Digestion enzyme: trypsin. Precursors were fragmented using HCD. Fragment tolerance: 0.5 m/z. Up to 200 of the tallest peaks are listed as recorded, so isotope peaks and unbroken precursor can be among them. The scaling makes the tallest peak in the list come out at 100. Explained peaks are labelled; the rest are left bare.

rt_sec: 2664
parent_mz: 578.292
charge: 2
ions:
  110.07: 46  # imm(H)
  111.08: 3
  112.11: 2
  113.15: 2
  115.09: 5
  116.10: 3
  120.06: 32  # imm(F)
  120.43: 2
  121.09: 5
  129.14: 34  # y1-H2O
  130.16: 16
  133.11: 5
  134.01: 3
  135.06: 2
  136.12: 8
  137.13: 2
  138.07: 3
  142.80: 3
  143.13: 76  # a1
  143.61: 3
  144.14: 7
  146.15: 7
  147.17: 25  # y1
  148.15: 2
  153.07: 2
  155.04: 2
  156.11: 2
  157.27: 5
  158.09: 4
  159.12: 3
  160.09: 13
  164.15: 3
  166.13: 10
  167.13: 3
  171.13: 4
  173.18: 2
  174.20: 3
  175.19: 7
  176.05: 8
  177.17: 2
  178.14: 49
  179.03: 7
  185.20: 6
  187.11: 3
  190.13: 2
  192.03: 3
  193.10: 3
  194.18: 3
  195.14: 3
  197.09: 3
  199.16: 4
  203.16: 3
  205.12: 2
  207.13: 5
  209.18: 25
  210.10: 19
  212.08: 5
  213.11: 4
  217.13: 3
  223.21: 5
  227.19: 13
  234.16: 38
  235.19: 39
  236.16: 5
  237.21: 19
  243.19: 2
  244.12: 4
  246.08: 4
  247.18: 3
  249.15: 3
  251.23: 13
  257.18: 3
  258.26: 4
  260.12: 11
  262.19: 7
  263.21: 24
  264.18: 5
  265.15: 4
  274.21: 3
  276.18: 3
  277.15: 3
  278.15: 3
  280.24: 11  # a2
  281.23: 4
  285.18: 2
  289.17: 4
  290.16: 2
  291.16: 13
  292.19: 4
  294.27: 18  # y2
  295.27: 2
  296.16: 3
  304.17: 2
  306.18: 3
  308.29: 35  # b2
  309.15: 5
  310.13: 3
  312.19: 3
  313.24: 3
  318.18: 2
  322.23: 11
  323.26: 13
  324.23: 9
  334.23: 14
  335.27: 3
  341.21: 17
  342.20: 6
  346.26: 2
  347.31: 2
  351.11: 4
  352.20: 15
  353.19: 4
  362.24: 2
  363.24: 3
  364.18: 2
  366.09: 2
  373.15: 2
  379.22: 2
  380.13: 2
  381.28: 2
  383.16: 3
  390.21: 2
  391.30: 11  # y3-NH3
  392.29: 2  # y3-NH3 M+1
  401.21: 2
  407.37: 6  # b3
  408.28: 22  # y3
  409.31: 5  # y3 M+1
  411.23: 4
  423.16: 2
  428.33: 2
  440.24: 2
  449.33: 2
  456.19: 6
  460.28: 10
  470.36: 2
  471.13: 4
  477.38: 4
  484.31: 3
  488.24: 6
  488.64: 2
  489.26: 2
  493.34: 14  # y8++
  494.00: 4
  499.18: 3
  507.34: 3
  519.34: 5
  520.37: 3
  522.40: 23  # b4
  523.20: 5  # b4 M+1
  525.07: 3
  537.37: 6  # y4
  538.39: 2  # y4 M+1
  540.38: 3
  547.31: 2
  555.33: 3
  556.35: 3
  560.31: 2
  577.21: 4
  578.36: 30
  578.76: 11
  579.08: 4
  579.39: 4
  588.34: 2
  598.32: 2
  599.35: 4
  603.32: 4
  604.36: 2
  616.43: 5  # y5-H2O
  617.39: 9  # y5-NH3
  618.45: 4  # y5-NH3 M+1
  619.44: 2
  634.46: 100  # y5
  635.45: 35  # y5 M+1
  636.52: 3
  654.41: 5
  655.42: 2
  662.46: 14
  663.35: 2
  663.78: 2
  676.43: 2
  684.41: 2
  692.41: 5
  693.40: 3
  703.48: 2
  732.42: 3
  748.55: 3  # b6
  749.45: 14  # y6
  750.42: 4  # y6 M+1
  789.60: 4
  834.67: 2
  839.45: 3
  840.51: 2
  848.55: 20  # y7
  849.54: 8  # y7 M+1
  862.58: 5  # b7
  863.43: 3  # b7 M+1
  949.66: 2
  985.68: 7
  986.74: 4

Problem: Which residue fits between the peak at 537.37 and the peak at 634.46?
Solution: Gap 97.09: proline (P), residue mass 97.05.

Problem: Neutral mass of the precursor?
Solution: With 1.00728 as the proton mass, (m/z − 1.00728) × 2 = 1154.569 Da.

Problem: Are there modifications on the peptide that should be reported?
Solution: Yes, it bears carbamidomethylation on the N-terminus.

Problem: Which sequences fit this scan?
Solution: [Carbamidomethyl]-LHVDPENFK
How sure: 85%
Runners-up: none

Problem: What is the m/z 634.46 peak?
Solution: The peak at m/z 634.46 belongs to y5, i.e. the last 5 residues (PENFK), charge 1+.

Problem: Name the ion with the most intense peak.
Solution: mz=634.46; ion=y5; description=the last 5 residues (PENFK), charge 1+

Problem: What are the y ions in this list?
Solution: y1, y2, y3, y4, y5, y6, y7 and y8.

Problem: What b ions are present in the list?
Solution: b2, b3, b4, b6 and b7.